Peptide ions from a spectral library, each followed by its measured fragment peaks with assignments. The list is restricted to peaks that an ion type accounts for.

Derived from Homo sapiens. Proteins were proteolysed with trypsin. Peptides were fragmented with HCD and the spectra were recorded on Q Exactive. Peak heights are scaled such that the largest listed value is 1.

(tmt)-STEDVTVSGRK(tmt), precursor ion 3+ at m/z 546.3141
173.128   0.05 "internal VT-CO"
201.123   0.03 "internal VT"
230.170   1.00 "intact tag"
231.098   0.03 "internal TE"
258.178   0.03 "y(2)-NH3++"
289.206   0.03 "a(1)"
317.202   0.11 "b(1)"
338.719   0.03 "y(4)++"
346.124   0.03 "internal TED"
376.275   0.37 "y(1)"
388.252   0.04 "y(5)++"
418.247   0.04 "b(2)"
438.780   0.03 "y(6)++"
488.311   0.65 "y(7)++"
519.296   0.04 "a(3)"
540.310   0.14 "p-H2O+++"
572.371   0.18 "y(3)-NH3"
610.346   0.05 "y(9)++"
631.332   0.11 "b(10)++"
659.404   0.53 "y(4)-NH3"
660.870   0.12 "y(10)++"
662.320   0.98 "b(4)"
676.432   0.04 "y(4)"
758.473   0.10 "y(5)-NH3"
761.389   0.27 "b(5)"
844.422   0.16 "b(6)-H2O"
859.521   0.11 "y(6)-NH3"
862.435   0.22 "b(6)"
876.545   0.08 "y(6)"
975.609   0.05 "y(7)"
How sure: 0.99